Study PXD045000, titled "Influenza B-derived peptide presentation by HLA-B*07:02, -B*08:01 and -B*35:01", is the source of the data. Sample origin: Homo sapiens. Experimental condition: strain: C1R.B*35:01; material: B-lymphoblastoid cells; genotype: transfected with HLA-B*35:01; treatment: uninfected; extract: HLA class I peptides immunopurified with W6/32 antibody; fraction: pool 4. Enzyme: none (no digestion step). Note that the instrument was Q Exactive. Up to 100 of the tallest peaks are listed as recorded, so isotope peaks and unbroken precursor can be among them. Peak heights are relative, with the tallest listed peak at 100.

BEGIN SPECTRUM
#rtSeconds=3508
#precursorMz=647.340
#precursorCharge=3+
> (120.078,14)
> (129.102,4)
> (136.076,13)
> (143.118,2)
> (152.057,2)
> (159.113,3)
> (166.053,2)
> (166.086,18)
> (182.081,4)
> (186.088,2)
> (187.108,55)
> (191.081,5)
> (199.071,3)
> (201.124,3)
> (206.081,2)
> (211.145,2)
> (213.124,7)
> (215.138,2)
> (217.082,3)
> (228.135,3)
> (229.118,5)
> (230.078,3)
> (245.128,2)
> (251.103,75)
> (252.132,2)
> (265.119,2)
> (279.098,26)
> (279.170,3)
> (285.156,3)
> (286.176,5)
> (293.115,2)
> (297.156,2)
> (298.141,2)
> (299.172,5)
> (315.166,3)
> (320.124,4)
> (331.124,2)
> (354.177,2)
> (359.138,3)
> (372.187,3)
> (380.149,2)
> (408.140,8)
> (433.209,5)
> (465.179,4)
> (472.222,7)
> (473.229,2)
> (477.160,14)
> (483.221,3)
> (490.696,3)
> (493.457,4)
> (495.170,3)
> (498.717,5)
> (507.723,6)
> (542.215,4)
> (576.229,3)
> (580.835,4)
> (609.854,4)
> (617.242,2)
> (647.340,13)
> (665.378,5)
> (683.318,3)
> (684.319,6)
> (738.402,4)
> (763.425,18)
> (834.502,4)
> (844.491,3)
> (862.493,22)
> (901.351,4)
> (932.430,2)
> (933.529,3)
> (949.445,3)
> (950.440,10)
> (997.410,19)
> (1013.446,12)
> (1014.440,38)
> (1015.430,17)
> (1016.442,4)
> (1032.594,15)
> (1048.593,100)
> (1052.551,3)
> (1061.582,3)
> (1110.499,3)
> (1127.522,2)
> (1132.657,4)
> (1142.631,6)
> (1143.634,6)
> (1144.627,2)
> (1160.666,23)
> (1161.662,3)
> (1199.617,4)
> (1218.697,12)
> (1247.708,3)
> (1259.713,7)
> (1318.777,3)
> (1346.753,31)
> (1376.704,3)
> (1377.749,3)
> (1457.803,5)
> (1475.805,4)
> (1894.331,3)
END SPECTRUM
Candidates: {"DYESVQGLPAFRYKVPA": "almost certain, 99%"}
Modified residues: none | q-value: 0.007 | Source protein: Lysosome membrane protein 2 (SCARB2, Q14108) | Species: Homo sapiens | Observed mass: 1938.998 Da
Identified fragments:
  136.08 Y immonium
  186.09 internal-QG
  187.11 y2
  199.07 internal-ES-H2O
  211.15 internal-LP
  217.08 internal-ES
  228.14 internal-VQ
  251.10 a2
  265.12 internal-YE-CO
  279.10 b2
  285.16 internal-VQG
  286.18 y3
  293.12 internal-YE
  297.16 internal-SVQ-H2O
  299.17 internal-QGL
  315.17 internal-SVQ
  372.19 internal-SVQG
  380.15 a3
  408.14 b3
  477.16 b4-H2O
  495.17 b4
  576.23 b5-H2O
  609.85 y11++
  647.34 precursor+++
  763.43 internal-PAFRYK
  1048.59 y9
  1218.70 y11
  1346.75 y12